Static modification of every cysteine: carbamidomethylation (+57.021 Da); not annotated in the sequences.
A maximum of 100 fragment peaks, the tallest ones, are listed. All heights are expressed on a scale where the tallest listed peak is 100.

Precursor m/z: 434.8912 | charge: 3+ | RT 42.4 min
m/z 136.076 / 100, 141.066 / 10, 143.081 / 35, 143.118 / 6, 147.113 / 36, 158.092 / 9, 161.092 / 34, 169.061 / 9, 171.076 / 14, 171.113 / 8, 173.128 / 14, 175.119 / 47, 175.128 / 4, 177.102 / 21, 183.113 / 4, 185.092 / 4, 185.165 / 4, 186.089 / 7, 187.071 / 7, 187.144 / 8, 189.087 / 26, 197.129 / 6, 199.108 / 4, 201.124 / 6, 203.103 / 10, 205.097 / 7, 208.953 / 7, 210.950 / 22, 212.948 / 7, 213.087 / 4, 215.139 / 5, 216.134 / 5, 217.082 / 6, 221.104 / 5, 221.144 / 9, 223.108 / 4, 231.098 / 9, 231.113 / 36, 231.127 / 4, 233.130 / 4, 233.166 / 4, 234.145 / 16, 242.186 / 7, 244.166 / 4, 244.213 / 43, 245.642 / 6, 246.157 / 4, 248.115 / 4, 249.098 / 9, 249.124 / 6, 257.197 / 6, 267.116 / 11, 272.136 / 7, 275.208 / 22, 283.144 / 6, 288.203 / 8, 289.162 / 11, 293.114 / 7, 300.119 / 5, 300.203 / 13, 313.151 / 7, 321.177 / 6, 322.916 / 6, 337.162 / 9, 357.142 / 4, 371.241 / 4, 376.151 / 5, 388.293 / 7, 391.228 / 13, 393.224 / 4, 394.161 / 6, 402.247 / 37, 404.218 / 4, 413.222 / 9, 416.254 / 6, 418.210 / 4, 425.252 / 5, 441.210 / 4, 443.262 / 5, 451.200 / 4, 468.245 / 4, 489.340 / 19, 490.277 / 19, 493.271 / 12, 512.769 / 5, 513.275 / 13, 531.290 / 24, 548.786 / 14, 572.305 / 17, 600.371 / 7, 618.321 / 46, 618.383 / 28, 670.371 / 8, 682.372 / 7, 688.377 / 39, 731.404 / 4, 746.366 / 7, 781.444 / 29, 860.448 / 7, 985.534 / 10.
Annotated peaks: imm(Y) at 136.076 | y1 at 147.113 | a2 at 161.092 | b2-H2O at 171.076 | b2 at 189.087 | y2-H2O at 257.197 | y2 at 275.208 | b3-H2O at 300.119 | b4-H2O at 357.142 | YET-H2O internal at 376.151 | y3 at 388.293 | y6^2 at 391.228 | YET internal at 394.161 | y4 at 489.340 | y8^2 at 493.271 | y9-H2O^2 at 548.786 | y5-H2O at 600.371 | y5 at 618.383 | y6 at 781.444 | y8 at 985.534
Candidate sequences:
  STEGFYETIKK (confidence 0.99)
Mods: none
Chemical formula: C59H91N13O20
Calculated mass: 1301.6503 Da
Share of listed intensity explained: 32%
Cleavages seen: 8 of 10
Protein: RhoGAP domain containing protein (EHI_182930, C4LV70)
Residues the ladder does not order: S1-T2, G4-F5

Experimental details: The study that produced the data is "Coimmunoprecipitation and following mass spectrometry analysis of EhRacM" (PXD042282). The sample analysed here came from Entamoeba histolytica HM-1:IMSS. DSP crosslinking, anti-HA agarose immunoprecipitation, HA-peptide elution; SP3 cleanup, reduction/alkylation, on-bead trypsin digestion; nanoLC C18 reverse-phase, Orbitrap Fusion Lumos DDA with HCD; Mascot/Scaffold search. Sample conditions: strain: HM-1:IMSS; material: trophozoites; genotype: HA-EhRacM overexpression; treatment: DSP crosslinking; medium: BIS medium; extract: anti-HA co-immunoprecipitation eluate. The sample was digested using trypsin. Instrument: Orbitrap Fusion Lumos.